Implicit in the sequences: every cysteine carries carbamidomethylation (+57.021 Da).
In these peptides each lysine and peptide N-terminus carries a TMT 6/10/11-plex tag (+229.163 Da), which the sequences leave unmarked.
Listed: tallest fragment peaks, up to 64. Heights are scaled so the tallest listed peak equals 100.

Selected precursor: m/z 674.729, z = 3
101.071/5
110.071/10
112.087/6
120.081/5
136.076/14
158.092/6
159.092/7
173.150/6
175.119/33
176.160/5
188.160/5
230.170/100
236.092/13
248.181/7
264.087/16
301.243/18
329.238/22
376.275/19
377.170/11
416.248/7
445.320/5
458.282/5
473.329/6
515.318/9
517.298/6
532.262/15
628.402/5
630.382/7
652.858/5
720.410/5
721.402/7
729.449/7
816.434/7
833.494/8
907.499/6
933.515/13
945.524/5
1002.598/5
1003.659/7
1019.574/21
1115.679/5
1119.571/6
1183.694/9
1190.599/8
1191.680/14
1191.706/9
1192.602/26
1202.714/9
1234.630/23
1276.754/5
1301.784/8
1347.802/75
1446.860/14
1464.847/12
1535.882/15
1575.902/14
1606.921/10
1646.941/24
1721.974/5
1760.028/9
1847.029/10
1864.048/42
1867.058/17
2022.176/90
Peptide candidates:
  ATNEKLSVYAALQR	0.99
Mods: only the fixed ones
Elemental formula: C84[13C]8H154N22[15N]2O26
Matched intensity: 36%
Cleavages seen: 9 of 13
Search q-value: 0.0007
From protein: Plectin (PLEC, Q15149)
Residues the ladder does not order: T2-K5, L12-Q13
Fragment assignments: imm(Q) 101.071, imm(R-NH3) 112.087, imm(Y) 136.076, y1-NH3 158.092, y1 175.119, whole tag 230.170, y6 721.402, y8 907.499, b5 1002.598, b6 1115.679, b7 1202.714, b8 1301.784, b9 1464.847, b10 1535.882, b11 1606.921, y13 1721.974, precursor 2022.176

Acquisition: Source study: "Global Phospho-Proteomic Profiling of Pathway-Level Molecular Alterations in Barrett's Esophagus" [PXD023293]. Species of origin: Homo sapiens. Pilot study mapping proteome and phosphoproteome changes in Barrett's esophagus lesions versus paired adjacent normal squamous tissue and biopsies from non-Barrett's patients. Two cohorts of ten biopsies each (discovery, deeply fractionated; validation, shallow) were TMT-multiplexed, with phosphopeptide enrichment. Sample conditions: material: esophageal biopsy; multiplexed: Barrett's esophagus, paired adjacent normal and non-Barrett's control biopsies. The sample was digested using trypsin. Spectra from Q Exactive HF-X. Peaks come from MaxQuant's processed lists, in which most multiply charged fragments are given as 1+.